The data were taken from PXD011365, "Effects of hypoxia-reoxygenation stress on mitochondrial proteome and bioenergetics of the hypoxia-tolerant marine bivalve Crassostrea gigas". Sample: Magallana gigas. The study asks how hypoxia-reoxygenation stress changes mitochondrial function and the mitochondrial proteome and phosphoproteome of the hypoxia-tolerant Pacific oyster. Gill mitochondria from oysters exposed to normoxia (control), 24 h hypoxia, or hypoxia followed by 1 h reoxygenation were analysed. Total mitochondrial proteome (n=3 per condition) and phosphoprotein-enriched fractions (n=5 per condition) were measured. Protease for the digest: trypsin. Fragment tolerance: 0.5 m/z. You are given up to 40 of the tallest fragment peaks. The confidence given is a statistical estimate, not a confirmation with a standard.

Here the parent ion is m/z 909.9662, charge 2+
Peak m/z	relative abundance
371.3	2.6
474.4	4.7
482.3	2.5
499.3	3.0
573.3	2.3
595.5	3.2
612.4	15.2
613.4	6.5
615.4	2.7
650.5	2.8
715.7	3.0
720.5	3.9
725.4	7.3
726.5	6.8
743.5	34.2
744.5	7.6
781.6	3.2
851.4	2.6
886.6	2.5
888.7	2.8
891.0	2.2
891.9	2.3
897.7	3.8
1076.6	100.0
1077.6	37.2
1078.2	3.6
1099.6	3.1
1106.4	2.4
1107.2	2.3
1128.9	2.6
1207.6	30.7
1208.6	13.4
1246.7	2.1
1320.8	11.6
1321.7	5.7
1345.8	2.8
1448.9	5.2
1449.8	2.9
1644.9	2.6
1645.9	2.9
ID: DAALQLMPQMFVDALR
Chance of being right: 99%
PTMs: none
Theoretical neutral mass: 1817.9168 Da
Share of listed intensity explained: 89%
Bonds covered: 10 of 15
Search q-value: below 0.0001
Measured neutral mass: 1817.918 Da
Stretches of unproven order: D1-A3, P8-Q9, D13-L15
Matched peaks:
b4: 371.3
y4: 474.4
b5-NH3: 482.3
b5: 499.3
y5: 573.3
b6-NH3: 595.5
b6: 612.4
b6 M+1: 613.4
y6: 720.5
b7-H2O: 725.4
b7: 743.5
b7 M+1: 744.5
y13^2: 781.6
y7: 851.4
y9: 1076.6
y9 M+1: 1077.6
b10: 1099.6
y10: 1207.6
y10 M+1: 1208.6
b11: 1246.7
y11: 1320.8
y11 M+1: 1321.7
b12: 1345.8
y12: 1448.9
y12 M+1: 1449.8
b15: 1644.9
b15 M+1: 1645.9